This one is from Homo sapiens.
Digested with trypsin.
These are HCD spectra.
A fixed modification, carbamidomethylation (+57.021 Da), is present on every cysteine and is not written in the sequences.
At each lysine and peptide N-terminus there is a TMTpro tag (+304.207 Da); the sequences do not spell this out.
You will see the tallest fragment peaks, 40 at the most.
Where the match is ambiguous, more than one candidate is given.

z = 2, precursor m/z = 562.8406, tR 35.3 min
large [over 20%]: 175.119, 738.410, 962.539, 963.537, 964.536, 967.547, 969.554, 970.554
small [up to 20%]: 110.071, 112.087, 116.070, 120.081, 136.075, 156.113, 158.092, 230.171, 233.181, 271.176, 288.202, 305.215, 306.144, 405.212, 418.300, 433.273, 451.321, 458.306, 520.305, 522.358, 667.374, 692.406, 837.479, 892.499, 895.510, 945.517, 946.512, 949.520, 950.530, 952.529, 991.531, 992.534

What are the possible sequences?
QSFAVLR [99%]

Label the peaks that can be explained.
175.119 = y1; 288.202 = y2; 458.306 = y4; 692.406 = y6; 433.273 = b1; 520.305 = b2; 667.374 = b3; 738.410 = b4; 837.479 = b5; 158.092 = y1-NH3; 271.176 = y2-NH3; 306.144 = int SFA; 405.212 = int SFAV; 112.087 = immonium R-NH3; 120.081 = immonium F; 305.215 = intact tag

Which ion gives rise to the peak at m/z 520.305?
At m/z 520.305: b2, corresponding to the first 2 residues (QS), charge 1+.

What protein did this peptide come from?
Protein phosphatase Slingshot homolog 3 (SSH3, Q8TE77), residues 36 to 42.